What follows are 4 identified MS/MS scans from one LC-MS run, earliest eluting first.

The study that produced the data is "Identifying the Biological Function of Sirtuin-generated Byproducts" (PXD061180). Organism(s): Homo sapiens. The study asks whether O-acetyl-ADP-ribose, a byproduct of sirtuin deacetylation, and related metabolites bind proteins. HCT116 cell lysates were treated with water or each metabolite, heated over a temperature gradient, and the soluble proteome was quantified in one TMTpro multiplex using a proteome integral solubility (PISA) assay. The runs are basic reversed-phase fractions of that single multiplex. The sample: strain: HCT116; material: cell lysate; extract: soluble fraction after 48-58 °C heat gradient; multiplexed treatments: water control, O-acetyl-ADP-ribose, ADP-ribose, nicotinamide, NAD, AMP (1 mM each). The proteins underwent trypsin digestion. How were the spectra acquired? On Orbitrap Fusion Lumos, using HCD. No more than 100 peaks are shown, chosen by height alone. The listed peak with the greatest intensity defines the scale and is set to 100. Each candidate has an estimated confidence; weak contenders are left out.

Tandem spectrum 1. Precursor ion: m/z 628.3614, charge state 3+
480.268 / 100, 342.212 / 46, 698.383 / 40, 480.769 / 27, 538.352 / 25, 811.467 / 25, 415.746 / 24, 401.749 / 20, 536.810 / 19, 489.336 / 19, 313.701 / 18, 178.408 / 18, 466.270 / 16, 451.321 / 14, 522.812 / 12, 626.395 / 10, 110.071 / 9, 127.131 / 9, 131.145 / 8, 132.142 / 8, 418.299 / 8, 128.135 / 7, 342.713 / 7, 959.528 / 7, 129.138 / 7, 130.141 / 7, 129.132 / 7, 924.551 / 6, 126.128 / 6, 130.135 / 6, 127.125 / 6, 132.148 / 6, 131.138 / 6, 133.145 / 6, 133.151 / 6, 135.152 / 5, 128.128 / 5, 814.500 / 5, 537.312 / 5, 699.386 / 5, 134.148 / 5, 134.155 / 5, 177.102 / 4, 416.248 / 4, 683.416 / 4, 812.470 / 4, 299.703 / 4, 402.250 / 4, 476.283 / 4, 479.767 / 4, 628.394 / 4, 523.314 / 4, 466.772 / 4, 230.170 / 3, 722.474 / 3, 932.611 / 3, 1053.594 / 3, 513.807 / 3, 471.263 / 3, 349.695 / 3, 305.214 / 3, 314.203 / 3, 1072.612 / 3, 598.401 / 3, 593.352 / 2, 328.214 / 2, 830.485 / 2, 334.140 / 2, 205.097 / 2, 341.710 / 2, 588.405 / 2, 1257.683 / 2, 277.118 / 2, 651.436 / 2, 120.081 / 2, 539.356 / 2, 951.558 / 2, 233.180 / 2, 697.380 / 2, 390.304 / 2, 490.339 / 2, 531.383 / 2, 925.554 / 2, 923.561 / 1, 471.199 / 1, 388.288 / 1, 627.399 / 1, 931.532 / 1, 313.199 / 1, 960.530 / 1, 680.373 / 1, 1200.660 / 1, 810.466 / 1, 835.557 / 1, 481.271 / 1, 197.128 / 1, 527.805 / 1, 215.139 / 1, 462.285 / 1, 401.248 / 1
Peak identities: y1 (451.321), y2 (538.352), y3 (698.383), y3++ (349.695), y4 (811.467), y5 (924.551), y6 (1053.594), y7 (1200.660), y8 (1257.683), b1 (418.299), b2 (489.336), b3 (626.395), b3++ (313.701), b4 (683.416), b4++ (342.212), b5 (830.485), b5++ (415.746), b6 (959.528), b6++ (480.268), b7 (1072.612), b7++ (536.810), b8++ (593.352), y3-H2O (680.373), b6-H2O++ (471.263), b7-H2O++ (527.805), a1 (390.304), a3 (598.401), a6 (931.532), internal GF-CO (177.102), internal GF (205.097), internal FE (277.118), internal GFE (334.140), internal HGFE (471.199), imm. H (110.071), imm. F (120.081), tag ion (305.214), tag reporter (126.128), tag reporter (127.125), tag reporter (127.131), tag reporter (128.128), tag reporter (128.135), tag reporter (129.132), tag reporter (129.138), tag reporter (130.135), tag reporter (130.141), tag reporter (131.138), tag reporter (131.145), tag reporter (132.142), tag reporter (132.148), tag reporter (133.145), tag reporter (133.151), tag reporter (134.148), tag reporter (134.155), tag reporter (135.152), b3++ M+1 (314.203), b4++ M+1 (342.713), b5++ M+1 (416.248), b6++ M+1 (480.769), b6++ M+2 (481.271), b2 M+1 (490.339), b7++ M+1 (537.312), y2 M+1 (539.356), b3 M+1 (627.399), y3 M+1 (699.386), y4 M+1 (812.470), y5 M+1 (925.554), b6 M+1 (960.530)
Plausible peptides:
  [TMTpro]-LAHGFEILC[Carbamidomethyl]SK[TMTpro] 0.99
Neutral mass: 1882.062 Da

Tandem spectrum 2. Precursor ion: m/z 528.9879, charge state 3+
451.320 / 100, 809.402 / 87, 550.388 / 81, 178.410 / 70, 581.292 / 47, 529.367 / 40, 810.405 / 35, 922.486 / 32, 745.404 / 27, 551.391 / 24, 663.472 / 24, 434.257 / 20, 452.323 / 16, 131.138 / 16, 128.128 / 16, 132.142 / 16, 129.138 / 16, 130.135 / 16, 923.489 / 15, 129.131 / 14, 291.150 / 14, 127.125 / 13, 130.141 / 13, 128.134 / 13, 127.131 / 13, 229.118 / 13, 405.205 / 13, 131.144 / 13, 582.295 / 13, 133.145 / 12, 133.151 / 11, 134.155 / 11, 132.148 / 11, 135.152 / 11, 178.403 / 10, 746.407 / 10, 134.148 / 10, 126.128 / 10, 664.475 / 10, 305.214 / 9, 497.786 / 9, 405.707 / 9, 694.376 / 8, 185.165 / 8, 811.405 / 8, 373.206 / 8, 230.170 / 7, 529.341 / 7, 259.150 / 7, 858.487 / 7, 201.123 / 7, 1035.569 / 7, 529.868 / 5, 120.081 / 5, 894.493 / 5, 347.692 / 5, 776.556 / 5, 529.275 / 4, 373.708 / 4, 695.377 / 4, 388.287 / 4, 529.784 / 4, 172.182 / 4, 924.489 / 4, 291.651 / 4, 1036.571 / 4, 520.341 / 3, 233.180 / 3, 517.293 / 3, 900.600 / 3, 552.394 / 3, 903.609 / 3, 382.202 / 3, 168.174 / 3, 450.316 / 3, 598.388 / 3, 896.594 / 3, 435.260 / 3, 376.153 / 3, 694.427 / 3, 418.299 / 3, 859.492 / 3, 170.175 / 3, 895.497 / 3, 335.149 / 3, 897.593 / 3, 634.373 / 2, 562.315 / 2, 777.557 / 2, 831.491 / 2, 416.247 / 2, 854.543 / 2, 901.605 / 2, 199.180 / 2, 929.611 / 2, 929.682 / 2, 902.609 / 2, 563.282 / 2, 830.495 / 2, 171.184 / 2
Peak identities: y1 (451.320), y2 (550.388), y3 (663.472), y4 (776.556), b1 (434.257), b2 (581.292), b3 (694.376), b4 (809.402), b5 (922.486), b6 (1035.569), b2-CH4SO (517.293), b2-H2O (563.282), b4-CH4SO (745.404), b5-CH4SO (858.487), a5 (894.493), internal LD-CO (201.123), internal LD (229.118), internal M[Oxidation]LD (376.153), tag ion (305.214), tag reporter (126.128), tag reporter (127.125), tag reporter (127.131), tag reporter (128.128), tag reporter (128.134), tag reporter (129.131), tag reporter (129.138), tag reporter (130.135), tag reporter (130.141), tag reporter (131.138), tag reporter (131.144), tag reporter (132.142), tag reporter (132.148), tag reporter (133.145), tag reporter (133.151), tag reporter (134.148), tag reporter (134.155), tag reporter (135.152), b1 M+1 (435.260), y1 M+1 (452.323), y2 M+1 (551.391), y2 M+2 (552.394), b2 M+1 (582.295), y3 M+1 (664.475), b3 M+1 (695.377), b4-CH4SO M+1 (746.407), y4 M+1 (777.557), b4 M+1 (810.405), b4 M+2 (811.405), b5-CH4SO M+1 (859.492), a5 M+1 (895.497), b5 M+1 (923.489), b5 M+2 (924.489), b6 M+1 (1036.571)
Plausible peptides:
  [TMTpro]-EM[Oxidation]LDILVK[TMTpro] 0.99
Neutral mass: 1583.942 Da

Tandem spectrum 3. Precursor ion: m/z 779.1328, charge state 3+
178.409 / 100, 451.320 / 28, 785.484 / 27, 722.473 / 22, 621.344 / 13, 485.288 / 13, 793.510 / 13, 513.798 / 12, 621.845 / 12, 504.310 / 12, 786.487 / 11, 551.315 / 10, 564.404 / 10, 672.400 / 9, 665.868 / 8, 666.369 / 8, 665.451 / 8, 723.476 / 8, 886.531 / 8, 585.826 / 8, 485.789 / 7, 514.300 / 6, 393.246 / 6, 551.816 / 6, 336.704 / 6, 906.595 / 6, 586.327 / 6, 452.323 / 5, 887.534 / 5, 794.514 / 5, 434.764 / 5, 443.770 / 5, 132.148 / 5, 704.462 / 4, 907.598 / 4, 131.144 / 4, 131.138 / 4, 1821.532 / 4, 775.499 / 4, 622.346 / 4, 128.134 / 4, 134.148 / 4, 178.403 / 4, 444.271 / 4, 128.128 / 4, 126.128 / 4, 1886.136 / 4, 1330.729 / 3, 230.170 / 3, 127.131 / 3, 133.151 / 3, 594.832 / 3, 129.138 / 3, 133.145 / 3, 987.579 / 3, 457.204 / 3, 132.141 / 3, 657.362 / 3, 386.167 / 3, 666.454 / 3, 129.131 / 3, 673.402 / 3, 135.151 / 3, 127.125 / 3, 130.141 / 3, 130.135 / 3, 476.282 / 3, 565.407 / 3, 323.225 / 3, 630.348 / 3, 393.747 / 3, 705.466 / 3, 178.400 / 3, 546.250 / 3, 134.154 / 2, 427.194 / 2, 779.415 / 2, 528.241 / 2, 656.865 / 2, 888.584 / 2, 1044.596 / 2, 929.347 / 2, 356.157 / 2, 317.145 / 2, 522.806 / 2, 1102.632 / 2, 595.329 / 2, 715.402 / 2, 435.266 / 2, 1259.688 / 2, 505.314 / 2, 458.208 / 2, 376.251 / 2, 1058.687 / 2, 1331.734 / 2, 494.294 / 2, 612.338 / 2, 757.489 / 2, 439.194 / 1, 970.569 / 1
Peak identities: y1 (451.320), y2 (564.404), y3 (665.451), y4 (722.473), y5 (793.510), y6 (906.595), b1 (376.251), b2 (504.310), b4 (672.400), b5 (785.484), b6 (886.531), b7 (987.579), b8 (1044.596), b11 (1259.688), b12 (1330.729), y4-H2O (704.462), y5-H2O (775.499), y6-H2O (888.584), y8-H2O (1058.687), a5 (757.489), internal TTGG (317.145), tag reporter (126.128), tag reporter (127.125), tag reporter (127.131), tag reporter (128.128), tag reporter (128.134), tag reporter (129.131), tag reporter (129.138), tag reporter (130.135), tag reporter (130.141), tag reporter (131.138), tag reporter (131.144), tag reporter (132.141), tag reporter (132.148), tag reporter (133.145), tag reporter (133.151), tag reporter (134.148), tag reporter (134.154), tag reporter (135.151), y1 M+1 (452.323), b2 M+1 (505.314), y2 M+1 (565.407), y3 M+1 (666.454), b4 M+1 (673.402), y4-H2O M+1 (705.466), y4 M+1 (723.476), b5 M+1 (786.487), y5 M+1 (794.514), b6 M+1 (887.534), y6 M+1 (907.598), b12 M+1 (1331.734)
Plausible peptides:
  [TMTpro]-AQPAITTGGSAAVLAGTIK[TMTpro] 0.99
Neutral mass: 2334.377 Da

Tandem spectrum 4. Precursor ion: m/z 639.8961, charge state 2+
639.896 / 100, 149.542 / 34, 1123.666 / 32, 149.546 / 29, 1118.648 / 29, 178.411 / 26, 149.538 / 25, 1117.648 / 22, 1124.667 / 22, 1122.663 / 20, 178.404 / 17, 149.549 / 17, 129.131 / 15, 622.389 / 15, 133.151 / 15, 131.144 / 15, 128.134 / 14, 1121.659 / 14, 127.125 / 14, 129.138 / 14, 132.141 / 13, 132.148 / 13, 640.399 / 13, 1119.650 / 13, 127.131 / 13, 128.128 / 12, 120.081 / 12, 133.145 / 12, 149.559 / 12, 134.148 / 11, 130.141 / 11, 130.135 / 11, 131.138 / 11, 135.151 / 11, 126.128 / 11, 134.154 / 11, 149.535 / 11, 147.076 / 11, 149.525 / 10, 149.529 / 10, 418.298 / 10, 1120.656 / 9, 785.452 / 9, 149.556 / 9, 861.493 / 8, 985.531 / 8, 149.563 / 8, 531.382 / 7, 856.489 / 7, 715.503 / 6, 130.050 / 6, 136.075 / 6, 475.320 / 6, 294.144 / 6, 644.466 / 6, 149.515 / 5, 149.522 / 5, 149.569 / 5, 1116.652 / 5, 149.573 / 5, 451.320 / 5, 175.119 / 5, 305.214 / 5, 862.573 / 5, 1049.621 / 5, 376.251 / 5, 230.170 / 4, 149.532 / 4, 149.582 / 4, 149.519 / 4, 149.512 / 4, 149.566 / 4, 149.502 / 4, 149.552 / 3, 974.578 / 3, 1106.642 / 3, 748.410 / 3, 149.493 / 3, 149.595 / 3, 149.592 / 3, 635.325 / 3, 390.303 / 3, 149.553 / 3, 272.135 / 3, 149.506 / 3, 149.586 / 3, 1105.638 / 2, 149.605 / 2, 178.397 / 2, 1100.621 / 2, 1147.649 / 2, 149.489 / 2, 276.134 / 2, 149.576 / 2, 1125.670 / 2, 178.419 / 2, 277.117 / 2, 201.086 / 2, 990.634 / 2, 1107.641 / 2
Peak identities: y1 (175.119), y5 (635.325), y6 (748.410), y7 (861.493), b1 (418.298), b2 (531.382), b3 (644.466), b4 (715.503), b5 (862.573), b6 (990.634), y2-NH3 (272.135), a1 (390.303), p++ (639.896), imm. F (120.081), tag ion (305.214), tag reporter (126.128), tag reporter (127.125), tag reporter (127.131), tag reporter (128.128), tag reporter (128.134), tag reporter (129.131), tag reporter (129.138), tag reporter (130.135), tag reporter (130.141), tag reporter (131.138), tag reporter (131.144), tag reporter (132.141), tag reporter (132.148), tag reporter (133.145), tag reporter (133.151), tag reporter (134.148), tag reporter (134.154), tag reporter (135.151), p++ M+1 (640.399)
Plausible peptides:
  [TMTpro]-LLIAFQNR 0.90
Neutral mass: 1277.778 Da